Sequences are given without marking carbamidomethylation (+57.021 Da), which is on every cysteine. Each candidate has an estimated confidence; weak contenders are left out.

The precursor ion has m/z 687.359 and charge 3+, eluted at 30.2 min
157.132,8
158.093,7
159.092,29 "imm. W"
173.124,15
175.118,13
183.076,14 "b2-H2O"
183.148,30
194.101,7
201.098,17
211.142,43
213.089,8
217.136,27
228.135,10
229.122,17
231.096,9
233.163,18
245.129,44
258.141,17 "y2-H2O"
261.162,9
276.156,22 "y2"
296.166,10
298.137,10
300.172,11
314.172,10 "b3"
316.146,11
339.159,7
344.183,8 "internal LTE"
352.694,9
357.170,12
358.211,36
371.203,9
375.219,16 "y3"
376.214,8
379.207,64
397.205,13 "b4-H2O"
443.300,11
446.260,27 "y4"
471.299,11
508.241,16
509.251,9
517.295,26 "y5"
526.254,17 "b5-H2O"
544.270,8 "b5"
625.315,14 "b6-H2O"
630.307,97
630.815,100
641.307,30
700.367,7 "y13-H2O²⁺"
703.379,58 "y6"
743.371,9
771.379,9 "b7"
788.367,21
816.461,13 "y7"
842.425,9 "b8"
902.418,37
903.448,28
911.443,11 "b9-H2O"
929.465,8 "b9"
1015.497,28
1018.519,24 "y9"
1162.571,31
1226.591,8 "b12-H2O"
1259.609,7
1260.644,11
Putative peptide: EALTEVQASLDSLWAAVEK 99%
Modified residues: none
Chemical formula: C91H146N22O32
Intensity explained: 28%
Cleavages seen: 12 of 18
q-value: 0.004
Protein match: Phosphoglucomutase/phosphomannomutase alpha/beta/alpha domain I (Amuc_0155, B2ULV5)
Taxon: Akkermansia muciniphila
Residues whose order the peaks leave open: E1-L3, T4-E5, V6-Q7, D11-S12, E18-K19

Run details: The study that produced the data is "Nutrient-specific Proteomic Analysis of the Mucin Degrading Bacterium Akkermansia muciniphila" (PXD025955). Species of origin: Akkermansia muciniphila ATCC BAA-835. Sample details: strain: ATCC BAA-835; material: whole cells. Enzyme used for proteolysis: trypsin.